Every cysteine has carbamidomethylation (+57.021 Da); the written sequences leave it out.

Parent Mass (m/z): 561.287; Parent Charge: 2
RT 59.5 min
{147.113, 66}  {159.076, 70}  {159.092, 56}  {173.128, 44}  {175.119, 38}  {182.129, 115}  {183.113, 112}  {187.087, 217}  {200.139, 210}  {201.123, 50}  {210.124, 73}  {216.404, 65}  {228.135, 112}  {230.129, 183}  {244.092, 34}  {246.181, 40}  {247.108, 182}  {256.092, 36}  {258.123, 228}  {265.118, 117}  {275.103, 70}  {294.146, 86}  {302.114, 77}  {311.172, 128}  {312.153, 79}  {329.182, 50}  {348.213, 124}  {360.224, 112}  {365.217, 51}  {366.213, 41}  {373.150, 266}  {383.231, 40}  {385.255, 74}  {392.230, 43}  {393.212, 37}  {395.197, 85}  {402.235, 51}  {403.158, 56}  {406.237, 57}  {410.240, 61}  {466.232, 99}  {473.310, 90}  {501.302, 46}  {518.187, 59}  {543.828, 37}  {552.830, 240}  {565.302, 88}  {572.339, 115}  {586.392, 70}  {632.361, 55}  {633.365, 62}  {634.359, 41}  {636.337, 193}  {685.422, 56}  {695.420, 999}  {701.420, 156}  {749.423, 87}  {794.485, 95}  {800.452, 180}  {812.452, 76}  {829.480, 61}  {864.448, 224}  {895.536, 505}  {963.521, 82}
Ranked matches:
  AWDIAVATM[+15.9949]K (prob. 0.99)
Mods: oxidation on M9
Cleavages seen: 8 of 9
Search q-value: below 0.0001
Protein match: Peptidyl-prolyl cis-trans isomerase FKBP4 (FKBP4, Q9TRY0)
Position in protein: 89-98
Neutral mass: 1120.559 Da
Order taken from the database: A1-W2
Peak annotations: y1 = 147.113, y2 = 294.146, y3 = 395.197, y4 = 466.232, y5 = 565.302, y6 = 636.337, y7 = 749.423, y8 = 864.448, b2 = 258.123, b3 = 373.150, y4-CH4SO = 402.235, y5-CH4SO = 501.302, y6-CH4SO = 572.339, y7-CH4SO = 685.422, y7-H2O 2+ = 366.213, y8-CH4SO = 800.452, a2 = 230.129, immonium W = 159.092
Likely interfering peptide: EYQDLLNVK [z=2] - y2 = 246.181, y3 = 360.224, y4 = 473.310, y5 = 586.392, y6 = 701.420, y7 = 829.480

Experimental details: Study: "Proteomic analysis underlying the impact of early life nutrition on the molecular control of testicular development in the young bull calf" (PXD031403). Organism: Bos taurus. The protease used was trypsin. Fragmentation: HCD; instrument: Q Exactive.